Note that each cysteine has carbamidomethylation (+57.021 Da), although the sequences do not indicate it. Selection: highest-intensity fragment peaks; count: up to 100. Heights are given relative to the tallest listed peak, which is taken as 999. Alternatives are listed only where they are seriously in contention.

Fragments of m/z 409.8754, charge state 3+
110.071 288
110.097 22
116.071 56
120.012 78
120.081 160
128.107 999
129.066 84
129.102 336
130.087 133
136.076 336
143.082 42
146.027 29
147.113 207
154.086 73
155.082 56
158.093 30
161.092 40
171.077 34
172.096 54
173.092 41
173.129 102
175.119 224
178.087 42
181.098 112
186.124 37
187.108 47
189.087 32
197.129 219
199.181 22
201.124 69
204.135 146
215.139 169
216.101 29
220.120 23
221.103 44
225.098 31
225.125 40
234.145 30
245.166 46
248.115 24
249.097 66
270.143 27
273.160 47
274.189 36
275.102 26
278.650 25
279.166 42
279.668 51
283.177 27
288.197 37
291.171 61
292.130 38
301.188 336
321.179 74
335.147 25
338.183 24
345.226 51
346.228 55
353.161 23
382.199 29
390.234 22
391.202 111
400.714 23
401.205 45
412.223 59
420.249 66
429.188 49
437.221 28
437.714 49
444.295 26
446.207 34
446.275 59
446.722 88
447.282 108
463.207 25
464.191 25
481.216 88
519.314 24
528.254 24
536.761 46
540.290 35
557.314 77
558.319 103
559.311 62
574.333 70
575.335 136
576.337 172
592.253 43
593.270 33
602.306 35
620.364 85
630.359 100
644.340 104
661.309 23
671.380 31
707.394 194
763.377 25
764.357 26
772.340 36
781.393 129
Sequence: [Acetyl]-LYQHSQQPGK 0.90
Modifications: acetylation on the N-terminus; Formula: C54H82N16O17; Calculated monoisotopic mass: 1226.6044 Da; Precursor error: -0.0 ppm; Matched intensity: 47%; Bond coverage: 7 of 9; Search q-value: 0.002; Source protein: Latent-transforming growth factor beta-binding protein 1 (LTBP1, Q14766); Location: 442-451; Species: Homo sapiens
Annotated peaks: {"H immonium": 110.071, "a1": 128.107, "y1-H2O": 129.102, "y1-NH3": 130.087, "Y immonium": 136.076, "y1": 147.113, "y2-H2O": 186.124, "y2-NH3": 187.108, "y2": 204.135, "y3-H2O": 283.177, "a2": 291.171, "y3": 301.188, "QHS-H2O internal": 335.147, "QHS internal": 353.161, "y7-H2O++": 382.199, "y7++": 391.202, "y4-NH3": 412.223, "YQH internal": 429.188, "y8-NH3++": 446.722, "QHSQ internal": 481.216, "y9-NH3++": 528.254, "y9++": 536.761, "y5": 557.314, "y6": 644.340, "y7-H2O": 763.377, "y7-NH3": 764.357, "y7": 781.393}

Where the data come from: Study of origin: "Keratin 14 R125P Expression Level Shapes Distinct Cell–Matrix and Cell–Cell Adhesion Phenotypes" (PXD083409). Sample origin: Homo sapiens. Sample details: material: integrin adhesion complexes from keratinocytes; time: 72 h culture; extract: DTBP-crosslinked integrin adhesion complex isolation, in-gel trypsin digestion. Digestion was done with trypsin. Instrument | Q Exactive HF.